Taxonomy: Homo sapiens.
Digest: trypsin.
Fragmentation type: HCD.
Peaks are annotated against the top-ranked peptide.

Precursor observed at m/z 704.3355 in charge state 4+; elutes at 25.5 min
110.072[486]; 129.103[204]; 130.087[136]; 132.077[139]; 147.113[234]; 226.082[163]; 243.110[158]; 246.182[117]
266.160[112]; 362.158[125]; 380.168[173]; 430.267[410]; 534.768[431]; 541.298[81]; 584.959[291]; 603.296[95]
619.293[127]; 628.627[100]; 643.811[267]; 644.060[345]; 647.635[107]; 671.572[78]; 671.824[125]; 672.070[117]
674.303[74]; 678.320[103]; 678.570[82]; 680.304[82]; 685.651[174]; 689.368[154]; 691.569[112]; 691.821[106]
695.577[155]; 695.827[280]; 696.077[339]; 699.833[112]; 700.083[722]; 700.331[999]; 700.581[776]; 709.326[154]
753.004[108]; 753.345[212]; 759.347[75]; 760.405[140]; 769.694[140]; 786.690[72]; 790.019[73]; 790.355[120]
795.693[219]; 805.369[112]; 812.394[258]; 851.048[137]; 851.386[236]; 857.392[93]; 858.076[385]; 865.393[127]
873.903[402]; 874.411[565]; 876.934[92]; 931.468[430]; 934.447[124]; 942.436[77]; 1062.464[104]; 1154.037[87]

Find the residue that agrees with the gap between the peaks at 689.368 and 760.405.
A difference of 71.037 is observed; it matches alanine (A), residue mass 71.037.

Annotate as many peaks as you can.
imm H 110.072
y1-H2O 129.103
y1-NH3 130.087
y1 147.113
b2-NH3 226.082
b2 243.110
y2 246.182
internal HK 266.160
b3-H2O 362.158
b3 380.168
y4 430.267
y10^2+ 534.768
y5-NH3 541.298
y15^3+ 584.959
y11^2+ 603.296
b5-H2O 619.293
b14^3+ 628.627
y21^4+ 643.811
y21^4+ iso1 644.060
b15^3+ 647.635
b16^3+ 685.651
y6 689.368
p-H2O^4+ 699.833
p-NH3^4+ 700.083
p-NH3^4+ iso1 700.331
p-NH3^4+ iso2 700.581
b17^3+ 709.326
b18^3+ 753.004
b18^3+ iso1 753.345
y7 760.405
y19^3+ 769.694
b19^3+ 795.693
b12^2+ 805.369
y20^3+ 812.394
y21^3+ 858.076
b13-NH3^2+ 865.393
b13^2+ 873.903
b13^2+ iso1 874.411
y15^2+ 876.934
y9 931.468
y16^2+ 934.447
b14^2+ 942.436
b8 1062.464
y19^2+ 1154.037

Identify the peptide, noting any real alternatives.
NQHKEYFDYVREHHGNAMQPSVK (0.99)